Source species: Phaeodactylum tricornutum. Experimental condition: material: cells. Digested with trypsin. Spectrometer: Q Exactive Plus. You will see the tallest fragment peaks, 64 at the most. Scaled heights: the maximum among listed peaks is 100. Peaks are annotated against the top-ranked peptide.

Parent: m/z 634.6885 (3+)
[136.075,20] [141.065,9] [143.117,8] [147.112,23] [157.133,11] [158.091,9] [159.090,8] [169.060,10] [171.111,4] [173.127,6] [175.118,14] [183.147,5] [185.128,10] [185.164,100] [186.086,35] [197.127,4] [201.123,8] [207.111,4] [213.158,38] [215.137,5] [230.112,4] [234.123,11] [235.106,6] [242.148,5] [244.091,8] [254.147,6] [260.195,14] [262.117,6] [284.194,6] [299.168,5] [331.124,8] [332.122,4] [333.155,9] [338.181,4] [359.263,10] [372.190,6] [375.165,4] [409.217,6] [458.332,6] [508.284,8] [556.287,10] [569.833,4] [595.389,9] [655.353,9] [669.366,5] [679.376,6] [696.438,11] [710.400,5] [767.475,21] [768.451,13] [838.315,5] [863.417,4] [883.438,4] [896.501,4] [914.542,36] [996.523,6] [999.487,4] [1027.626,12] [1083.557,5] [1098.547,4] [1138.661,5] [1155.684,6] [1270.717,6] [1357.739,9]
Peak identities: 147.112 = y1; 157.133 = internal IA-CO; 158.091 = internal AN-CO; 185.128 = internal IA; 185.164 = a2; 186.086 = internal AN; 207.111 = internal FS-CO; 213.158 = b2; 234.123 = internal NF-CO; 235.106 = internal FS; 242.148 = internal QL; 244.091 = internal DQ; 260.195 = y2; 262.117 = internal NF; 284.194 = b3; 299.168 = internal IAN; 331.124 = internal SDQ; 333.155 = internal ANF; 338.181 = internal THV; 359.263 = y3; 409.217 = internal ATHV; 458.332 = y4; 569.833 = y10-NH3 2+; 595.389 = y5; 679.376 = y12 2+; 696.438 = y6; 767.475 = y7; 914.542 = y8; 1027.626 = y9; 1138.661 = y10-NH3; 1155.684 = y10; 1270.717 = y11; 1357.739 = y12
Best match: VIANFSDQLFATHVVIK - near certain, 99%
PTMs: none | Molecular formula: C89H140N22O24 | Mass error: +1.4 ppm | Explained intensity: 69% | Backbone bonds with an ion: 14 of 16 | Protein's organism: Phaeodactylum tricornutum | Measured neutral mass: 1901.044 Da